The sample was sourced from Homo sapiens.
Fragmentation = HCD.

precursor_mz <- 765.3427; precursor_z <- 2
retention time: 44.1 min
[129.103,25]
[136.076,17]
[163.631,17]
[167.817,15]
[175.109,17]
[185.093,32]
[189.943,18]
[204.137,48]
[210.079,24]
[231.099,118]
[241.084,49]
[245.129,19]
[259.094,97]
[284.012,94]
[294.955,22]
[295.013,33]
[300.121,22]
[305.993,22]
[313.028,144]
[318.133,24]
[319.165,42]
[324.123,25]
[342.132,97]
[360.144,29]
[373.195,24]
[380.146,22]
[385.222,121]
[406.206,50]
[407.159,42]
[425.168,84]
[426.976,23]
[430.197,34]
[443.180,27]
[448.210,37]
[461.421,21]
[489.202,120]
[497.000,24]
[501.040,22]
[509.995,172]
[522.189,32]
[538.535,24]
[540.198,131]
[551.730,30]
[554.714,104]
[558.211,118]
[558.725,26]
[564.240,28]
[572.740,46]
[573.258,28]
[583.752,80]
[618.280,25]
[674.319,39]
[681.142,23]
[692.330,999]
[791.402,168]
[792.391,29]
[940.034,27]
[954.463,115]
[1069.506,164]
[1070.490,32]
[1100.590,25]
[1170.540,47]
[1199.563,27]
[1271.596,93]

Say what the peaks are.
204.137  y2
319.165  y3
448.210  y4
692.330  y6
791.402  y7
954.463  y8
1069.506  y9
1170.540  y10
1271.596  y11
259.094  b2
360.144  b3
129.103  y1-H2O
430.197  y4-H2O
674.319  y6-H2O
241.084  b2-H2O
342.132  b3-H2O
443.180  b4-H2O
558.211  b5-H2O
231.099  a2
245.129  int PF
300.121  int TTD-H2O
318.133  int TTD
380.146  int TDY
489.202  int PFED
136.076  imm(Y)

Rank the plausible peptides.
EETTDYVPFEDGK
Confidence: very strong, 99%

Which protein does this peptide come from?
Galactoside-binding soluble lectin 13 (LGALS13, Q9UHV8), residues 75 to 87.

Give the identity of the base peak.
The identity of the m/z 692.330 peak is y6: the last 6 residues (PFEDGK), charge 1+.

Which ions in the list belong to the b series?
b2 and b3.

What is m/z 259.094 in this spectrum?
mz=259.094; ion=b2; description=the first 2 residues (EE), charge 1+